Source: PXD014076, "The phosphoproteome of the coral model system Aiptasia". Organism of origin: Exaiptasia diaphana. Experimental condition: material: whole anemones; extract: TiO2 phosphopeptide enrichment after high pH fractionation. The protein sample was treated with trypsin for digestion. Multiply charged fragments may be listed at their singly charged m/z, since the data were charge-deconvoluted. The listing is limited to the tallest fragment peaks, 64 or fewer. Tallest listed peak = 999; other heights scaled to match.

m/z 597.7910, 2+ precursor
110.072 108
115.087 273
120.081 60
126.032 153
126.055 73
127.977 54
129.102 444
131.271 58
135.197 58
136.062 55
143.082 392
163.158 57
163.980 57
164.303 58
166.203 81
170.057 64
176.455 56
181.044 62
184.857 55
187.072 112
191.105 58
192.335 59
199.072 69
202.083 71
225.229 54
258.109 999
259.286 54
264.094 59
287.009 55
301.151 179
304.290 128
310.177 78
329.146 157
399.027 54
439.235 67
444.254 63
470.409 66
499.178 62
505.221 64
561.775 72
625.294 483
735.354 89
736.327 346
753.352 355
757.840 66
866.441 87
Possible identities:
1) AADALQSNNYK - firm
Formula: C50H79N15O19
Explained intensity: 64%
Bonds covered: 6 of 10
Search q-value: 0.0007
Protein's organism: Exaiptasia diaphana
Neutral mass: 1193.567 Da
Order taken from the database: S7-N9, Y10-K11
Fragment matches:
115.09,a(2)
129.10,y(1)-H2O
143.08,b(2)
187.07,AD internal
202.08,SN internal
258.11,b(3)
301.15,a(4)
310.18,y(2)
329.15,b(4)
625.29,y(5)
736.33,y(6)-NH3
753.35,y(6)
866.44,y(7)